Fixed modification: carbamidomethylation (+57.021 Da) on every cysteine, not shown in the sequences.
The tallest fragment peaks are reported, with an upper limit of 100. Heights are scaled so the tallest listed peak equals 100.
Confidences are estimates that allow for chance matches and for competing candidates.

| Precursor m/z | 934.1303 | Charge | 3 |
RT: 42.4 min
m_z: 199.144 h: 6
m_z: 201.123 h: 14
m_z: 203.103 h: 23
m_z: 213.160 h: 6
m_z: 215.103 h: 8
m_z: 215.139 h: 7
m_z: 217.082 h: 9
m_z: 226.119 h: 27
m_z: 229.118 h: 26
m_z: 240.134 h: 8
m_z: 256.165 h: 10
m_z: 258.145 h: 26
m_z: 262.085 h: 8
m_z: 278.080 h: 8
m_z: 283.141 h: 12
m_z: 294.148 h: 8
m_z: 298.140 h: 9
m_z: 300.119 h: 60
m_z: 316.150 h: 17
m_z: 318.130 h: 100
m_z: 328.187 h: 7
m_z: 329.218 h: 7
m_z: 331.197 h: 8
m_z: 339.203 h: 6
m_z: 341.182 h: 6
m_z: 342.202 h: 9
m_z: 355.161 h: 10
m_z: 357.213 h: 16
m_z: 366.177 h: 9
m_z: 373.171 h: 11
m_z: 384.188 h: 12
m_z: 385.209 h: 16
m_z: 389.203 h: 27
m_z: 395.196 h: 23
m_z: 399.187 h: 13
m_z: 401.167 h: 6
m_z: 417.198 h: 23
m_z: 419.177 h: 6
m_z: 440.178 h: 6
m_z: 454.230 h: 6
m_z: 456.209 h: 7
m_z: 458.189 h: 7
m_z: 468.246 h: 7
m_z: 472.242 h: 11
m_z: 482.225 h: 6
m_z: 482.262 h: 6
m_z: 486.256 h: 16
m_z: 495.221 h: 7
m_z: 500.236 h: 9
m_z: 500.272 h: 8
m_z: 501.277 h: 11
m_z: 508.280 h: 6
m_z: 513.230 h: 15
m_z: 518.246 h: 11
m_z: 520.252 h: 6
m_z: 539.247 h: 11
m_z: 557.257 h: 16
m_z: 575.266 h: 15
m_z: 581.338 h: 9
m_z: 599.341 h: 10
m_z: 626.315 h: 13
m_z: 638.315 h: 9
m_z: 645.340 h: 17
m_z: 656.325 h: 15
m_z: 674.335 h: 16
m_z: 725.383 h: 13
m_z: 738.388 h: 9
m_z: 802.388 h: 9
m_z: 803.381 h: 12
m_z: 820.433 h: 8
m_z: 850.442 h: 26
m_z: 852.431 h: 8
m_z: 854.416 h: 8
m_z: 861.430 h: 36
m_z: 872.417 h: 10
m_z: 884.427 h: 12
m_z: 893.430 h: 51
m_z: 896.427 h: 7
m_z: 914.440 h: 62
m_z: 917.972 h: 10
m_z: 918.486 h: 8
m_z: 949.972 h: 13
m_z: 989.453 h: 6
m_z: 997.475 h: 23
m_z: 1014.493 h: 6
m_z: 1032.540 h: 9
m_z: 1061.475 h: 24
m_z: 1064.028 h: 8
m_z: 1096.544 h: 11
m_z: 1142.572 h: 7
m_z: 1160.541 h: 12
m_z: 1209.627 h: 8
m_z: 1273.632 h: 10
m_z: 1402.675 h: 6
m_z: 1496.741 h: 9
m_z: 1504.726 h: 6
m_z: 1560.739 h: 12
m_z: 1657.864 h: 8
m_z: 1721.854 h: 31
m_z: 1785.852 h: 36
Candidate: unidentified
Measured neutral mass: 2799.369 Da

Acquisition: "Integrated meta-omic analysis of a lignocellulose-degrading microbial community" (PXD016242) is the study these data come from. Conditions of this sample: organism: SEM1b microbial consortium (Ruminiclostridium thermocellum, Coprothermobacter proteolyticus, Methanothermobacter thermautotrophicus and others); material: cells from culture; medium: spruce cellulose medium; time: 23 h. Digestion of the proteins employed trypsin. The instrument was Q Exactive, and the fragmentation method was HCD.